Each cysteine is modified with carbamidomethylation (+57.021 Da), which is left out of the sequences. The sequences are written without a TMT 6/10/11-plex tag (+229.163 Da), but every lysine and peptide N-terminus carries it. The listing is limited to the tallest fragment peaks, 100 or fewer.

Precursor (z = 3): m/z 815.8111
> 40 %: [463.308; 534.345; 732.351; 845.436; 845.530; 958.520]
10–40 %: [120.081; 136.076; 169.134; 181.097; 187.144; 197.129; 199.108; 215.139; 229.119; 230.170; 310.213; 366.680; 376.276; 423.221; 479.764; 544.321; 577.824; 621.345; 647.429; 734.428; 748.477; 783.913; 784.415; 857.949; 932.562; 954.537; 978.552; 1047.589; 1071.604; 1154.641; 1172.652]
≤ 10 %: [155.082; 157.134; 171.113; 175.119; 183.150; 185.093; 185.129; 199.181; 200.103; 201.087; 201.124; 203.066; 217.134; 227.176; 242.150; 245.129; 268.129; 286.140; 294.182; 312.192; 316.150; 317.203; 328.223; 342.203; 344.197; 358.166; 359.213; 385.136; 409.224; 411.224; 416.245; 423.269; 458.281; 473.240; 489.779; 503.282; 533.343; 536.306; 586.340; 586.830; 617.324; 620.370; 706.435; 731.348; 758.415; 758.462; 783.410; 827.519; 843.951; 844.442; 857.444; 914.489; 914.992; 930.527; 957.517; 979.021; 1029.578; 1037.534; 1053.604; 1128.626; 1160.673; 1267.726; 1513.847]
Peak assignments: 376.276 -> y1, 463.308 -> y2, 534.345 -> y3, 647.429 -> y4, 748.477 -> y5, 845.530 -> y6, 423.269 -> y6²⁺, 932.562 -> y7, 1047.589 -> y8, 1160.673 -> y9, 317.203 -> b1, 503.282 -> b2, 617.324 -> b3, 732.351 -> b4, 845.436 -> b5, 958.520 -> b6, 1071.604 -> b7, 1172.652 -> b8, 1513.847 -> b11, 827.519 -> y6-H2O, 1029.578 -> y8-H2O, 1154.641 -> b8-H2O, 1267.726 -> b9-H2O, 930.527 -> a6, 157.134 -> IA-CO internal, 171.113 -> PT-CO internal, 181.097 -> PT-H2O internal, 185.093 -> SP internal, 185.129 -> IA internal, 187.144 -> LT-CO internal, 197.129 -> LT-H2O internal, 199.108 -> PT internal, 199.181 -> LL-CO internal, 201.124 -> DL-CO internal, 203.066 -> DS internal, 215.139 -> LT internal, 227.176 -> LL internal, 229.119 -> DL internal, 268.129 -> SPT-H2O internal, 286.140 -> SPT internal, 294.182 -> PTI-H2O internal, 310.213 -> LLT-H2O internal, 312.192 -> PTI internal, 316.150 -> LDS internal, 328.223 -> LLT internal, 342.203 -> DLL internal, 230.170 -> cleaved tag
Peptide call: SWNDLLLTLLDSPTIASK, 0.99
PTMs: only the fixed ones; Elemental formula: C106[13C]8H187N23[15N]2O33; Precursor mass error: +7.5 ppm; Matched intensity: 67%; Protein: Phosphoribosylformylglycinamidine synthase subunit PurL (purL, Q55041); Location: 412-429; Stretches of unproven order: none

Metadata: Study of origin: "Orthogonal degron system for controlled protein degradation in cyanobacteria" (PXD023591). Biological source: Synechococcus elongatus PCC 7942 = FACHB-805. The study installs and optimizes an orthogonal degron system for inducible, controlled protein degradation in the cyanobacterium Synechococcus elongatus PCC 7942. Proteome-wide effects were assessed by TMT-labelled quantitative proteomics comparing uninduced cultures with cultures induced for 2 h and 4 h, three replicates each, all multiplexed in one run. The enzyme used for digestion was trypsin.